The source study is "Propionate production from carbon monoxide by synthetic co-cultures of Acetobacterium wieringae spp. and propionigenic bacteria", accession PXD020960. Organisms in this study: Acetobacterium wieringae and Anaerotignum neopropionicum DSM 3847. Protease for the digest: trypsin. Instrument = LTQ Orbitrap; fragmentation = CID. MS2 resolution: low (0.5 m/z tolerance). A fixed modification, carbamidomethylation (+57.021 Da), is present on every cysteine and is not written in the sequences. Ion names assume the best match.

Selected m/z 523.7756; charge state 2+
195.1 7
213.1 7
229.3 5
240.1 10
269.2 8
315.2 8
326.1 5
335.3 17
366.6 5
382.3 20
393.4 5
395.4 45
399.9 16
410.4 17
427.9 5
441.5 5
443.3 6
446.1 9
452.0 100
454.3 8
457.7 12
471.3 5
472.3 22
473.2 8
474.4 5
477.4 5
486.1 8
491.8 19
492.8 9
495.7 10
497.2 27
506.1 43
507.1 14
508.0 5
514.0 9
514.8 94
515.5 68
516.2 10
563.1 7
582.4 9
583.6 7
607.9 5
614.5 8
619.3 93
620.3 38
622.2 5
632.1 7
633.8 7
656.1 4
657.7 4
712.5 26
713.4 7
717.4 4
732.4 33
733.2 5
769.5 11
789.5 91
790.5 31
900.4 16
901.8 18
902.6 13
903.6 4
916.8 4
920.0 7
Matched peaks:
m/z 335.3: y3
m/z 472.3: y4
m/z 619.3: y5
m/z 732.4: y6
m/z 789.5: y7
m/z 395.4: y7 2+
m/z 902.6: y8
m/z 452.0: y8 2+
m/z 315.2: b4
m/z 712.5: b7
m/z 769.5: b8
m/z 454.3: y4-H2O
m/z 410.4: b5-H2O
m/z 514.8: parent-H2O 2+
m/z 473.2: y4 isotope
m/z 620.3: y5 isotope
m/z 713.4: b7 isotope
m/z 733.2: y6 isotope
m/z 790.5: y7 isotope
m/z 903.6: y8 isotope
First choice: GSLGIFHGMK 99%
Elemental formula: C47H75N13O12S
Theoretical neutral mass: 1045.5379 Da
Precursor error: -1.2 ppm
Matched intensity: 59%
Bond coverage: 7 of 9
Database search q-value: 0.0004